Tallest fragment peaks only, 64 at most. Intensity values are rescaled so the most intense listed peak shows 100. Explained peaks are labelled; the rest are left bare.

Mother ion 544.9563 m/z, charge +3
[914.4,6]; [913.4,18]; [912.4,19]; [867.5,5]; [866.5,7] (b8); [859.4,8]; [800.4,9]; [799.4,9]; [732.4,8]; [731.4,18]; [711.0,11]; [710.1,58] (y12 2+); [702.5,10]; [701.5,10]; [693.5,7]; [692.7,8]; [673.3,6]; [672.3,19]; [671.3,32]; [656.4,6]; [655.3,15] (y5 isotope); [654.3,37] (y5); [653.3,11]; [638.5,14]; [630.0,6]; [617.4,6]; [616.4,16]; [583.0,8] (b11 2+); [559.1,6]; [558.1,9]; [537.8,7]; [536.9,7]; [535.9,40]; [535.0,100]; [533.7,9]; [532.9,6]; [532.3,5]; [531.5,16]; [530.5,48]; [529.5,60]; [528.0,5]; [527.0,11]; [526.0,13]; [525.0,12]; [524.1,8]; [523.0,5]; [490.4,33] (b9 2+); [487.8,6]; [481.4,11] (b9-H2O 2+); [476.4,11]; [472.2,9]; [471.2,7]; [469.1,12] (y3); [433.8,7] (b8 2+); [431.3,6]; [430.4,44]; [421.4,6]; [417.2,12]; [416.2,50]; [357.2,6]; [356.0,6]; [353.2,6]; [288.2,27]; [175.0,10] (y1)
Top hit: TIGTHENIINAFFR - 90%
Modified residues: none
Molecular formula: C74H113N21O21
Calculated mass: 1631.8420 Da
Mass error: +3.1 ppm
Explained intensity: 19%
Backbone bonds with an ion: 5 of 13
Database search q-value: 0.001
Protein: TetR family transcriptional regulator (WA04_03095, A0A837L095)
Taxon: Streptococcus agalactiae
Neutral mass: 1631.847 Da

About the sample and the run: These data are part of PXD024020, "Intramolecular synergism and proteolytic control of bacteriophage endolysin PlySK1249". Species listed for the study: Streptococcus agalactiae FSL S3-026 and Streptococcus dysgalactiae subsp. equisimilis SK1249. The sample was digested using trypsin. The fragment scans are low resolution (about ±0.5 m/z).